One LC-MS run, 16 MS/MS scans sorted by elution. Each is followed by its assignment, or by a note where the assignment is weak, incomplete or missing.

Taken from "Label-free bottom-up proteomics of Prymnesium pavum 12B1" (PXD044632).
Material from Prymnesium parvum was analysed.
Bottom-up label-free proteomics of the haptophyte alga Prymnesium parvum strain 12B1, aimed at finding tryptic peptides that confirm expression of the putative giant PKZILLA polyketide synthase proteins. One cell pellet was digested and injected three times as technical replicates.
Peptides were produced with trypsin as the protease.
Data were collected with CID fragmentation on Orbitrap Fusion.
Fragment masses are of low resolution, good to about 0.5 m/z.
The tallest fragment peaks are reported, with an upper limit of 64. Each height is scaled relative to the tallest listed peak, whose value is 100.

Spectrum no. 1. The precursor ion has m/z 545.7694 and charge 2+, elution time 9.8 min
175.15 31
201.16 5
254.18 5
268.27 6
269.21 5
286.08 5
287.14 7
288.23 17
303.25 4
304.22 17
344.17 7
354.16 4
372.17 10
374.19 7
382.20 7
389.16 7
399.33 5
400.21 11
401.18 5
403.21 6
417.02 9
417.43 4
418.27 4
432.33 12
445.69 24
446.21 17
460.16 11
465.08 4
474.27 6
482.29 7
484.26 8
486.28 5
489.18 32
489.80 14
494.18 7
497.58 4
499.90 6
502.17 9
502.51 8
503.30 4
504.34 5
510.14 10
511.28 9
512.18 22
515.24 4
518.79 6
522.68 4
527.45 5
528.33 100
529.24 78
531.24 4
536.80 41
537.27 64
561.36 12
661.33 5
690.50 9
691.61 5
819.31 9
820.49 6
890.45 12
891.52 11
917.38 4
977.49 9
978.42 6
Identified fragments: y1+ at 175.15 | y2+ at 304.22 | y3+ at 432.33 | y4+ at 561.36 | y5+ at 690.50 | y6+ at 819.31 | y7+ at 890.45 | y7++ at 445.69 | y8+ at 977.49 | y8++ at 489.18 | b2+ at 201.16 | y2-NH3+ at 287.14 | b3-H2O+ at 254.18 | b5-H2O+ at 512.18 | parent-H2O++ at 536.80 | y5+ iso1 at 691.61 | y6+ iso1 at 820.49 | y8+ iso1 at 978.42
Assignment: ISAEEEKER (99%)
Monoisotopic mass: 1089.5302 Da | Species: Prymnesium parvum | Precursor neutral mass: 1089.524 Da | Residues the ladder does not order: none

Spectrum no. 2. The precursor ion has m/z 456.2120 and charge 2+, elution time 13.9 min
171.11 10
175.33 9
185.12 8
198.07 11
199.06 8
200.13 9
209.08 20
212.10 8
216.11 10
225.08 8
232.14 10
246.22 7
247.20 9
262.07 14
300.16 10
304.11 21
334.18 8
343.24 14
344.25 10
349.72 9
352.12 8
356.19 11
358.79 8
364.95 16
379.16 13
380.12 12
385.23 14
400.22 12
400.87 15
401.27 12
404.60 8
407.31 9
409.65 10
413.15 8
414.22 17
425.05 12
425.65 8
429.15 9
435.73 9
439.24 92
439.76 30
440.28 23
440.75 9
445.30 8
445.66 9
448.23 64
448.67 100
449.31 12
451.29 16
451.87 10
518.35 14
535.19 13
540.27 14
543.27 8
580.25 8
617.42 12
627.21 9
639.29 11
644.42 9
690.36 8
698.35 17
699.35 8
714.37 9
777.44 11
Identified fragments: no assignments
Assignment: unknown
Precursor neutral mass: 910.409 Da

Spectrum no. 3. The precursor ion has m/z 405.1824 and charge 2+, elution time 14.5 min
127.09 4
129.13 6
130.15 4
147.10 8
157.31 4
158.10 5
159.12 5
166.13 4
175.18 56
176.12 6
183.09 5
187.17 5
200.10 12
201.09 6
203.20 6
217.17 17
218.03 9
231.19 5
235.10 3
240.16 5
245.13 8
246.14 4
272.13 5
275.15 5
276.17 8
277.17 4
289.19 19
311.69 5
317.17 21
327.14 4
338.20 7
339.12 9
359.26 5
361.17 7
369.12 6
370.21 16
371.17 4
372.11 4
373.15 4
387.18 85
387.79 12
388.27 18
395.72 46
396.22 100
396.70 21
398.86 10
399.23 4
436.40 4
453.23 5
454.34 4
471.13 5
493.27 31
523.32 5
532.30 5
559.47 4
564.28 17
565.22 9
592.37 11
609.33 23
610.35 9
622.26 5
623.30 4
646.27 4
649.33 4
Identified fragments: y1+ at 147.10 | y2+ at 275.15 | y4+ at 493.27 | y5+ at 592.37 | y6+ at 649.33 | b3+ at 317.17 | y1-H2O+ at 129.13 | b2-H2O+ at 200.10 | b6-NH3+ at 646.27 | a3+ at 289.19 | parent-H2O++ at 396.22
Assignment: C(cam)GVSMQK (70%)
Precursor neutral mass: 808.350 Da

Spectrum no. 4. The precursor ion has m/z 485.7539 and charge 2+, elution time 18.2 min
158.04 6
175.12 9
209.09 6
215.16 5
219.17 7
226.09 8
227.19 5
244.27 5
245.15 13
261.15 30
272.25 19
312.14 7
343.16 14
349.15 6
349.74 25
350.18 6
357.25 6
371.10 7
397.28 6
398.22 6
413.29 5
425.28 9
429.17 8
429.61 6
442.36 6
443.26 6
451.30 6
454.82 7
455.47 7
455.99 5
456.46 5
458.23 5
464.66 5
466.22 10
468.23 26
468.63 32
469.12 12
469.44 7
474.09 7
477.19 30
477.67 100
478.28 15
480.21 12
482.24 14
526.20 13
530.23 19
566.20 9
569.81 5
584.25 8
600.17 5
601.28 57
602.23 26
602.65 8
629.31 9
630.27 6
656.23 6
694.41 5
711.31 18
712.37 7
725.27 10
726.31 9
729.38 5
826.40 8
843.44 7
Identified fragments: no assignments
Assignment: none found
Precursor neutral mass: 969.493 Da

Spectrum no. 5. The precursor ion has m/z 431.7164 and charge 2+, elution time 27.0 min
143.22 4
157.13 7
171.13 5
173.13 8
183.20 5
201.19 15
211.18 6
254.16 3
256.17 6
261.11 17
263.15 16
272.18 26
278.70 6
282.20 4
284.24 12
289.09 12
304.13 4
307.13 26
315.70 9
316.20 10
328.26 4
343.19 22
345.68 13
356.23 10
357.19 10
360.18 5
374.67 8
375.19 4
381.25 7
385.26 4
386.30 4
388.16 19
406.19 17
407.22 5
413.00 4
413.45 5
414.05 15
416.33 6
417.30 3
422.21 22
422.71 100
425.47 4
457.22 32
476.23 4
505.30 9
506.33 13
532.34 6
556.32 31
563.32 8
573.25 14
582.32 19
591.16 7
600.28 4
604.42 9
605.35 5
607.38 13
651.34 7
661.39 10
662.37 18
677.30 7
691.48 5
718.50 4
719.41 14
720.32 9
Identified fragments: no assignments
Assignment: unknown
Precursor neutral mass: 861.418 Da

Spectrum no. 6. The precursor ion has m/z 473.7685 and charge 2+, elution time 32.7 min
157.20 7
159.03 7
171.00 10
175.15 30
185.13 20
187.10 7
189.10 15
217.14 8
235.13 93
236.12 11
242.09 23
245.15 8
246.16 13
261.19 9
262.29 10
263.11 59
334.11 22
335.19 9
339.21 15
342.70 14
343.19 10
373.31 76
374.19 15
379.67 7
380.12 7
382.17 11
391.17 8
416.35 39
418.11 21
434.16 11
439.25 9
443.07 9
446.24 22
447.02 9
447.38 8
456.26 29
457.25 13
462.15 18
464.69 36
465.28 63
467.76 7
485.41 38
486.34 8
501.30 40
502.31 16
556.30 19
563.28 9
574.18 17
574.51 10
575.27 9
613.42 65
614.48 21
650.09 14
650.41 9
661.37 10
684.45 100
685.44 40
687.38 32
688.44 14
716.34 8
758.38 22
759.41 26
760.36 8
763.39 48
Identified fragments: y4+ at 485.41 | y5+ at 556.30 | y6+ at 613.42 | y7+ at 684.45 | y7++ at 342.70 | y8++ at 416.35 | b2+ at 263.11 | b3+ at 334.11 | b4+ at 391.17 | b5+ at 462.15 | b2-H2O+ at 245.15 | a2+ at 235.13 | parent-H2O++ at 464.69 | y4+ iso1 at 486.34 | y6+ iso1 at 614.48 | y7+ iso1 at 685.44
Assignment: DFAGAPLKK (80%)
Precursor neutral mass: 945.522 Da

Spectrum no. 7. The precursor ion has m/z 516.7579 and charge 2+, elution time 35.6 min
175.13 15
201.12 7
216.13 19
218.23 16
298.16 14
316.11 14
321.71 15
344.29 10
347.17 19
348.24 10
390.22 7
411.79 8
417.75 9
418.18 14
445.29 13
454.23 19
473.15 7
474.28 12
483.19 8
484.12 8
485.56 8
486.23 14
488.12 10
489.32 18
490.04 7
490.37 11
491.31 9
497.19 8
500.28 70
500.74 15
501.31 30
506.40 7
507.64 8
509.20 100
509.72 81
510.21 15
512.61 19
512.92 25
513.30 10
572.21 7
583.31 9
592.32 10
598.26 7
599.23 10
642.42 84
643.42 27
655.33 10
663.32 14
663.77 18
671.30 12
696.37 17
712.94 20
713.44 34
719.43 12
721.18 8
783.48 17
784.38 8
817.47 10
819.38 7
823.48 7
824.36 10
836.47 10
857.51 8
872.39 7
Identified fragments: no assignments
Assignment: no confident match
Precursor neutral mass: 1031.501 Da

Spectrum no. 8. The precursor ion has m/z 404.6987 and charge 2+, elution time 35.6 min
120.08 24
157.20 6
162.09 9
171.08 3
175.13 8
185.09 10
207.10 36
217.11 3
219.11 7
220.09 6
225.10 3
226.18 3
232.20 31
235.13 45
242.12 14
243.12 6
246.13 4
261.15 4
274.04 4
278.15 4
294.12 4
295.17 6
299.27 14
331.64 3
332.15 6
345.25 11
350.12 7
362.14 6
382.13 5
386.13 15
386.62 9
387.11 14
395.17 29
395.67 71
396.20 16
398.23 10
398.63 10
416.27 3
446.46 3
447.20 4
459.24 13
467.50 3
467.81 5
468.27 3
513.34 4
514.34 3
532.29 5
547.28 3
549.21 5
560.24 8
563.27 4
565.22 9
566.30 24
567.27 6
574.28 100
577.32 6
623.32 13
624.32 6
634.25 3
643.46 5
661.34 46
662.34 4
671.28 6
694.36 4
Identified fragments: y1+ at 175.13 | y2+ at 232.20 | y3+ at 345.25 | y4+ at 459.24 | y5+ at 574.28 | y6+ at 661.34 | b2+ at 235.13 | b3+ at 350.12 | b5+ at 577.32 | b6+ at 634.25 | y1-H2O+ at 157.20 | b2-H2O+ at 217.11 | b3-H2O+ at 332.15 | b4-NH3+ at 447.20 | b5-NH3+ at 560.24 | a2+ at 207.10 | parent-H2O++ at 395.67 | y6+ iso1 at 662.34
Assignment: FSDNLGR (80%); SFDNLGR (15%)
Precursor neutral mass: 807.383 Da

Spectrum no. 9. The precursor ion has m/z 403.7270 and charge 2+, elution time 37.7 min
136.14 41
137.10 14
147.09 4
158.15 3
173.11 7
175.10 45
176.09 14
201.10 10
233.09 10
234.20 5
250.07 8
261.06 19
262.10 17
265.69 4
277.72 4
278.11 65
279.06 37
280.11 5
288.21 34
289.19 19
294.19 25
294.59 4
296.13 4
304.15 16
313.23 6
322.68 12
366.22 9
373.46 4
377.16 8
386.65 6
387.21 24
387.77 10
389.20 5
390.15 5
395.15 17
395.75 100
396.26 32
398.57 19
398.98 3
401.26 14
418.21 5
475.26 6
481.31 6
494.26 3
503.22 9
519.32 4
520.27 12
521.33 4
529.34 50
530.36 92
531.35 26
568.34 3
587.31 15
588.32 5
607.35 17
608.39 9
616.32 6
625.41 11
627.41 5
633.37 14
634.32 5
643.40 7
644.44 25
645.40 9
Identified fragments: no assignments
Assignment: none found
Precursor neutral mass: 805.439 Da

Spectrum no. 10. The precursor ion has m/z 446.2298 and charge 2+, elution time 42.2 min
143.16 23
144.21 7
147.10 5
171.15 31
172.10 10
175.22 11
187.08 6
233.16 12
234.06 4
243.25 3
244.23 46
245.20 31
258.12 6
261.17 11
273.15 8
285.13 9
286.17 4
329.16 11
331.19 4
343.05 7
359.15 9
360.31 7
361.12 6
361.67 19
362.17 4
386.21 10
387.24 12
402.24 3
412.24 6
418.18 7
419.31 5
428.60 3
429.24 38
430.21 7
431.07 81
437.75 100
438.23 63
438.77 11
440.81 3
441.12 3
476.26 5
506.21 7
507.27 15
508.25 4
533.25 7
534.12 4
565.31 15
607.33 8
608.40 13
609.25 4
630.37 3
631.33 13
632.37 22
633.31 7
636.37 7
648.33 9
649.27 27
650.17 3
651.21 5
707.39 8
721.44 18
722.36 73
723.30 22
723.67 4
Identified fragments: no assignments
Assignment: unassigned
Precursor neutral mass: 890.445 Da

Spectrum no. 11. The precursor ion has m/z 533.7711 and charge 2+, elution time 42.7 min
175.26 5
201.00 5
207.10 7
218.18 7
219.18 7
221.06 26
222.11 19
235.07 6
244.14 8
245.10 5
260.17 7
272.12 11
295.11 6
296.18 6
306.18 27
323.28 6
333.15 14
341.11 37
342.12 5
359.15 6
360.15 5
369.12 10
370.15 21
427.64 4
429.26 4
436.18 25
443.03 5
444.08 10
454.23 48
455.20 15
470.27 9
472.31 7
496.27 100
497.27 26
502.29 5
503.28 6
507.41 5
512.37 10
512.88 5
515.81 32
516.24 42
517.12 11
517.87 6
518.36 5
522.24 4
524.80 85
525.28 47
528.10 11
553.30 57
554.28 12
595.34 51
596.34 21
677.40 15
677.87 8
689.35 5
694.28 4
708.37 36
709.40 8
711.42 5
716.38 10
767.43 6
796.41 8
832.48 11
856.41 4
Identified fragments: y2+ at 218.18 | y3+ at 333.15 | y4+ at 496.27 | y5+ at 595.34 | y6+ at 708.37 | b4+ at 359.15 | b5+ at 472.31 | b4-H2O+ at 341.11 | b5-H2O+ at 454.23 | b6-H2O+ at 553.30 | b7-H2O+ at 716.38 | parent-H2O++ at 524.80 | b5-H2O+ iso1 at 455.20 | y4+ iso1 at 497.27 | b6-H2O+ iso1 at 554.28 | y5+ iso1 at 596.34 | y6+ iso1 at 709.40
Assignment: EAGTLVYDAK (98%)
Monoisotopic mass: 1065.5342 Da | Species: Prymnesium parvum | Precursor neutral mass: 1065.528 Da | Residues the ladder does not order: E1-T4, A9-K10

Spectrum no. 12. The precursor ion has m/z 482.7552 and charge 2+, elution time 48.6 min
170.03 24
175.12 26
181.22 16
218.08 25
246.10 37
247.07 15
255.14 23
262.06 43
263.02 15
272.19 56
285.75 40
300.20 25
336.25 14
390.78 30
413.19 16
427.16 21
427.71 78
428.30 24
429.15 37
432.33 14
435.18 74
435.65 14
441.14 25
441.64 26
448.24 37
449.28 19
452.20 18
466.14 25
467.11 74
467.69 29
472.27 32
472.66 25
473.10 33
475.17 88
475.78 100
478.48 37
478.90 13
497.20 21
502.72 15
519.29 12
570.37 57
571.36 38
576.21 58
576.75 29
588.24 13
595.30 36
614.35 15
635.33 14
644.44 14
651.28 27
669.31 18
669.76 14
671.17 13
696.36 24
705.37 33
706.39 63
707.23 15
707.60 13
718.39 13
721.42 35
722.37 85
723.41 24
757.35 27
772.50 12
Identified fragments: no assignments
Assignment: unknown
Precursor neutral mass: 963.496 Da

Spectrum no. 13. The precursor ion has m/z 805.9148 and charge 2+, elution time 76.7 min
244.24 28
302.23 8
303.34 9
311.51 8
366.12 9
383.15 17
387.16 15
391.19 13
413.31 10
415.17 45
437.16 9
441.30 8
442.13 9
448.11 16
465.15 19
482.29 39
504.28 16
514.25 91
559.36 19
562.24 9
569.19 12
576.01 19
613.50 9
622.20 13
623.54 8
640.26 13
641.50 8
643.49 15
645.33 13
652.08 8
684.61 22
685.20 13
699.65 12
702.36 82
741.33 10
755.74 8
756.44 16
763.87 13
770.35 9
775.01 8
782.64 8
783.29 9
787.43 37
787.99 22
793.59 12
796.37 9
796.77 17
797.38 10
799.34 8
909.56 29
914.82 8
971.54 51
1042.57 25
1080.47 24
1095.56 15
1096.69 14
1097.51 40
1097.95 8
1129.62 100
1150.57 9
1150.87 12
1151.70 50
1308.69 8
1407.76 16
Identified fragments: no assignments
Assignment: no reliable match
Precursor neutral mass: 1609.815 Da

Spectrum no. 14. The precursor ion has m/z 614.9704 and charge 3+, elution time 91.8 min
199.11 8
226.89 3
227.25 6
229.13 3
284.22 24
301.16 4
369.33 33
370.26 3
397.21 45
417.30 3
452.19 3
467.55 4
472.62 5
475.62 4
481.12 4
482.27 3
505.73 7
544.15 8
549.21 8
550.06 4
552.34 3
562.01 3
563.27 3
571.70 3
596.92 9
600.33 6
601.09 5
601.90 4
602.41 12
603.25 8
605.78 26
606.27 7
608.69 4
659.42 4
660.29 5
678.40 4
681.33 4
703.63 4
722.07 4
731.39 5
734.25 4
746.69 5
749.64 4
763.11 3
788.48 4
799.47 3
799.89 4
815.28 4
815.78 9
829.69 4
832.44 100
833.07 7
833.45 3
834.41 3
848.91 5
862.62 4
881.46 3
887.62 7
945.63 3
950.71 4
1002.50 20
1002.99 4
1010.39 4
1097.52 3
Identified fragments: y5+ at 544.15 | y8++ at 417.30 | y11++ at 602.41 | y12++ at 660.29 | y15++ at 799.89 | b9+ at 1010.39 | b9++ at 505.73 | b10++ at 549.21 | b16++ at 848.91 | b11-H2O++ at 605.78
Assignment: IMAAHDEIESMANGLIK (80%)
Precursor neutral mass: 1841.889 Da

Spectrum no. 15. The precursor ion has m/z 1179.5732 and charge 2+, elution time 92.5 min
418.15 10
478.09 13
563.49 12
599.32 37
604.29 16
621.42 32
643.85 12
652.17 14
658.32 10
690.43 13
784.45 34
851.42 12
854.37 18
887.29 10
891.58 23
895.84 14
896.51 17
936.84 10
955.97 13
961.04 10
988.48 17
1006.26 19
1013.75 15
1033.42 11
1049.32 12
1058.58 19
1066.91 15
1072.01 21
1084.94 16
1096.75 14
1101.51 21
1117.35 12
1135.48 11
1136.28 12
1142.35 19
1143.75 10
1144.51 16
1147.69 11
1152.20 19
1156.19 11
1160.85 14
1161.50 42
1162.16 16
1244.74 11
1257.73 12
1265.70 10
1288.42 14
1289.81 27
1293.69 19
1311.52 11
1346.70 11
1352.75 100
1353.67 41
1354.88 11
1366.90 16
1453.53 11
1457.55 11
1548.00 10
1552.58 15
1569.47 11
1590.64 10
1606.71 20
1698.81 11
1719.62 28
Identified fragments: y5+ at 621.42 | y6+ at 784.45 | y8+ at 1013.75 | y11+ at 1352.75 | y12+ at 1453.53 | y15+ at 1698.81 | y21++ at 1136.28 | y5-NH3+ at 604.29 | b11-H2O+ at 988.48 | y11+ iso1 at 1353.67
Assignment: SSIVTATSTGTPEINDYPFTTR (80%)
Precursor neutral mass: 2357.132 Da

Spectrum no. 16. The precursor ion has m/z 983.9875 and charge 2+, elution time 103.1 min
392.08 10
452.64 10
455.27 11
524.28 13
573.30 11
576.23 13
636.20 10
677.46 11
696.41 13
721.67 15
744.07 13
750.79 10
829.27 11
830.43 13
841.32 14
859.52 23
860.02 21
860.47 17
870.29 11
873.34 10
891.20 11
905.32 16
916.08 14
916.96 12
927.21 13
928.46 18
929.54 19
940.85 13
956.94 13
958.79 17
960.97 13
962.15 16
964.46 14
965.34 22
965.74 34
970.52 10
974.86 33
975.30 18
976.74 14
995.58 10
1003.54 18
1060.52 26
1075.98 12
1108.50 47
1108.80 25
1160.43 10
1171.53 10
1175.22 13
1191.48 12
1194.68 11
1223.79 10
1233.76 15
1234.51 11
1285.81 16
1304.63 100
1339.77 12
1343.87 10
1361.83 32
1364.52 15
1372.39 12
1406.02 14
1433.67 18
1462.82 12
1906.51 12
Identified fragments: y4+ at 524.28 | y6+ at 696.41 | y10+ at 1108.50 | y12+ at 1304.63 | y14+ at 1462.82 | b8+ at 859.52 | b8-H2O+ at 841.32 | parent-H2O++ at 974.86
Assignment: DFIEGTPVPTTITAYADR (90%)
Monoisotopic mass: 1965.9684 Da | Species: Prymnesium parvum | Precursor neutral mass: 1965.960 Da | Residues the ladder does not order: D1-E4, G5-T6, P7-V8, P9-I12, T13-A14, Y15-R18